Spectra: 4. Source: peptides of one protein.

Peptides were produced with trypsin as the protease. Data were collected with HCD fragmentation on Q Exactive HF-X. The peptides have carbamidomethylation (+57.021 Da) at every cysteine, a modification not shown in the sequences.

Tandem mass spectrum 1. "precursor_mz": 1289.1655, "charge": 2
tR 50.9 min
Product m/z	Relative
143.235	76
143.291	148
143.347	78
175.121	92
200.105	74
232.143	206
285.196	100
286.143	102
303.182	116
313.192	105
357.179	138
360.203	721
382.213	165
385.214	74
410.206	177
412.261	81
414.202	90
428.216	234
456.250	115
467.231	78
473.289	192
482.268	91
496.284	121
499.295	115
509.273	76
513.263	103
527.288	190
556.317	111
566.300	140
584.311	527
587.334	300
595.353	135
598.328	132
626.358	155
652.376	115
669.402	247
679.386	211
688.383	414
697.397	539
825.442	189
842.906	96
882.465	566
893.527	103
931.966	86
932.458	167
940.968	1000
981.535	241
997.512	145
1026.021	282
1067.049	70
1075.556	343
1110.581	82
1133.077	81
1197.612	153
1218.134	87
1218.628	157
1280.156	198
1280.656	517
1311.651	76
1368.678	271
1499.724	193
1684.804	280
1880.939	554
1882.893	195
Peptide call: AAGLDVGLPVGQMGNSEVGHTNIGAGR
Chance of being right: 0.99
Marked peaks: 940.968 y19^2; 360.203 y4; 882.465 y9; 1880.939 y19; 697.397 b8; 584.311 b7; 1280.656 precursor-NH3^2; 688.383 y7; 1075.556 y22^2; 587.334 y6; 1026.021 y21^2; 1684.804 y17; 1368.678 y14; 669.402 a8; 981.535 y10; 428.216 b5; 679.386 b8-H2O; 232.143 y2; 1280.156 precursor-H2O^2; 1499.724 y15; 473.289 y5; 527.288 b6; 825.442 y8; 410.206 b5-H2O; 932.458 y19-NH3^2; 382.213 int. PVGQ; 1218.628 y25^2 isotope; 1197.612 y12; 997.512 y20^2; 566.300 b7-H2O; 357.179 int. AGLD; 303.182 y3; 499.295 a6; 556.317 a7; 313.192 b4; 893.527 b10; 286.143 int. GLD; 285.196 a4; 842.906 y17^2; 175.121 y1; 1218.134 y25^2; 931.966 y19-H2O^2; 1110.581 y11; 1133.077 y23^2; 509.273 b6-H2O; 1311.651 y13; 200.105 b3; 385.214 int. GLDV; 1067.049 y22-NH3^2

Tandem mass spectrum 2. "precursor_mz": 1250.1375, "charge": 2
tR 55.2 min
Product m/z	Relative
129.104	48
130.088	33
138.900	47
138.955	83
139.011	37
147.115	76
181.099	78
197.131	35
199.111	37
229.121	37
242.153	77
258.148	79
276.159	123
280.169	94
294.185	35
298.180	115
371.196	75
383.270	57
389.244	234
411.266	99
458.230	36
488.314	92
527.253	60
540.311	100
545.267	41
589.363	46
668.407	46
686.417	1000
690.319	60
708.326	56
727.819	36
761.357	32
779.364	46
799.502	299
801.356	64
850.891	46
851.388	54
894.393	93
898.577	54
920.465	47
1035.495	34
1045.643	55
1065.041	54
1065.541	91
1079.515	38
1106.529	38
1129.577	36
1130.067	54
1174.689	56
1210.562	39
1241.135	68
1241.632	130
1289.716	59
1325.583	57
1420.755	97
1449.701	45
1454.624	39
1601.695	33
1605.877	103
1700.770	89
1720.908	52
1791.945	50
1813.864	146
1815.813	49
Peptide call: AAVESSYADGKMDEFVLPTVIEK
Chance of being right: 0.99
Marked peaks: 686.417 y6; 799.502 y7; 389.244 y3; 1813.864 b17; 1241.632 precursor-NH3^2; 276.159 y2; 298.180 int. PTV; 1605.877 y14; 540.311 int. PTVIE; 411.266 int. VLPT; 1420.755 y12; 280.169 int. PTV-H2O; 894.393 b9; 488.314 y4; 1065.541 y19^2 isotope; 1700.770 b16; 258.148 y2-H2O; 181.099 int. PT-H2O; 242.153 b3; 147.115 y1; 371.196 b4; 1241.135 precursor-H2O^2; 801.356 b15^2; 690.319 b7-H2O; 527.253 b6-H2O; 1289.716 y11; 1325.583 b13; 708.326 b7; 1174.689 y10; 1045.643 y9; 898.577 y8; 1065.041 y19^2; 851.388 b16^2 isotope; 1720.908 y15; 1791.945 y16; 129.104 y1-H2O; 668.407 y6-H2O; 850.891 b16^2; 779.364 b8; 589.363 y5; 545.267 b6; 1210.562 b12; 1454.624 b14; 1079.515 b11; 229.121 int. VE; 199.111 int. PT; 458.230 b5; 727.819 b14^2; 130.088 y1-NH3; 1601.695 b15; 761.357 b8-H2O

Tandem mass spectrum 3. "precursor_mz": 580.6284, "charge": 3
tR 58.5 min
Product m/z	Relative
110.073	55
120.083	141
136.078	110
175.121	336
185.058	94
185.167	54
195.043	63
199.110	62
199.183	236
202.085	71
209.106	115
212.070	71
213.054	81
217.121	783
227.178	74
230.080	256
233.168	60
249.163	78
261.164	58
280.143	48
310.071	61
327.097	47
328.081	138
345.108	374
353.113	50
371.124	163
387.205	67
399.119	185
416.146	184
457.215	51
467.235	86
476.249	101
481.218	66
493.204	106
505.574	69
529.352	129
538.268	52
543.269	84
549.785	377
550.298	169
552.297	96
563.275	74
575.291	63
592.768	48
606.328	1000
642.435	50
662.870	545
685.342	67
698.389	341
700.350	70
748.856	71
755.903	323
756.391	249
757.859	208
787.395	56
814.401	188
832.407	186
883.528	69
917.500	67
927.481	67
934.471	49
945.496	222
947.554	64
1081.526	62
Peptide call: DNDAIIFFNFRPDR
Chance of being right: 0.99
Marked peaks: 606.328 y9^2; 662.870 y10^2; 549.785 y8^2; 345.108 b3; 698.389 y11^2; 175.121 y1; 755.903 y12^2; 230.080 b2; 199.183 int. II-CO; 399.119 b4-NH3; 416.146 b4; 120.083 F immonium; 328.081 b3-NH3; 476.249 y7^2; 213.054 b2-NH3; 227.178 int. II; 212.070 b2-H2O; 202.085 a2; 387.205 y3; 1081.526 y8-NH3; 233.168 int. IF-CO; 261.164 int. IF; 787.395 y6-NH3; 934.471 y7-NH3; 327.097 b3-H2O

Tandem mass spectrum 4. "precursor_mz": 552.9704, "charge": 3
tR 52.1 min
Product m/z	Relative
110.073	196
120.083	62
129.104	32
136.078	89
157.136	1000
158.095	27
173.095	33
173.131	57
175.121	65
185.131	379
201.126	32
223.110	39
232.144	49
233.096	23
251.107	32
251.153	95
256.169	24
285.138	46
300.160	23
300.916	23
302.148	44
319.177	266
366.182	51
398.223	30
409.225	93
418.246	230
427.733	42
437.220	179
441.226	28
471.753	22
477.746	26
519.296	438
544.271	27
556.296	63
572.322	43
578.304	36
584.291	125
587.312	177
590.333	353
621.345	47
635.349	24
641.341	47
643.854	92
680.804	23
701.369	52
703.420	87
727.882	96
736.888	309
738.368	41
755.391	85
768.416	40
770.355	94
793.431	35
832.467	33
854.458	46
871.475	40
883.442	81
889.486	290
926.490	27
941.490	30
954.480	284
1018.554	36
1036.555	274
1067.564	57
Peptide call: ALADLHFGEIATVSGR
Chance of being right: 0.99
Marked peaks: 157.136 a2; 519.296 y5; 185.131 b2; 590.333 y6; 736.888 y14^2; 889.486 y9; 954.480 b9; 1036.555 y10; 319.177 y3; 418.246 y4; 110.073 H immonium; 437.220 int. ADLH; 587.312 y11^2; 727.882 y14-H2O^2; 251.153 int. LH; 643.854 y12^2; 703.420 y7; 175.121 y1; 120.083 F immonium; 173.131 int. TV-CO; 1067.564 b10; 701.369 y13^2; 366.182 int. DLH; 232.144 y2; 621.345 b6; 285.138 int. HF; 302.148 y3-NH3; 572.322 y6-H2O; 871.475 y9-H2O; 768.416 b7; 1018.554 y10-H2O; 578.304 y11-H2O^2; 793.431 y15^2; 173.095 int. AT; 832.467 y8; 201.126 int. TV; 398.223 int. LHF; 158.095 y1-NH3; 926.490 a9; 477.746 b9^2; 256.169 b3; 300.160 int. LAD

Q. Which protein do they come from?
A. 2,3-bisphosphoglycerate-independent phosphoglycerate mutase (gpmI, A0AAW9K1F3, Carnobacterium maltaromaticum).

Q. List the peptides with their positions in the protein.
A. AAGLDVGLPVGQMGNSEVGHTNIGAGR (47-73), ALADLHFGEIATVSGR (170-185), AAVESSYADGKMDEFVLPTVIEK (218-240), DNDAIIFFNFRPDR (250-263).

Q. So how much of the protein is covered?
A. 16% of the protein: 80 of 509 residues.